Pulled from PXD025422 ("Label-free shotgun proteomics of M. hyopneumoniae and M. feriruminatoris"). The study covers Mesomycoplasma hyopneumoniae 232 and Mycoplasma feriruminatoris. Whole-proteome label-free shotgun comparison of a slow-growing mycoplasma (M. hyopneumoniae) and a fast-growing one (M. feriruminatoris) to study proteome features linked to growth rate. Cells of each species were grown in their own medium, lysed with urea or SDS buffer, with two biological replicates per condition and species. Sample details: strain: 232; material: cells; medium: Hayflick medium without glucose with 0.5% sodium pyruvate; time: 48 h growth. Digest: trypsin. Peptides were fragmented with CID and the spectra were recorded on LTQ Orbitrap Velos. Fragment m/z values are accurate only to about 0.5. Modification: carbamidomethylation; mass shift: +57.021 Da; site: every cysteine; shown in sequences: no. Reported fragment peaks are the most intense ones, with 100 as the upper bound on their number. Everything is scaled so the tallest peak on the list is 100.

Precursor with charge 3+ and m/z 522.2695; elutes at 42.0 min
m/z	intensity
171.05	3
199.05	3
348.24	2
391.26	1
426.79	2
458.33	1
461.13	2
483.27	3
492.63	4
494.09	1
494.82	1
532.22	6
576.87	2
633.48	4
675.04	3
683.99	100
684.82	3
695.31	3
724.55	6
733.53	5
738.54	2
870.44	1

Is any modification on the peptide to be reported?
No, there is none to report.

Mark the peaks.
{"461.13": "y4+", "532.22": "y5+", "695.31": "y6+", "633.48": "y11++", "683.99": "y12++", "733.53": "y13++", "199.05": "b2+", "870.44": "b8+", "724.55": "y13-H2O++", "171.05": "a2+"}

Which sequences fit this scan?
VVTIRDDAYAENAK
Chance of being right: 99%

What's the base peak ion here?
Peak m/z 683.99 -> y12++: the last 12 residues (TIRDDAYAENAK), charge 2+.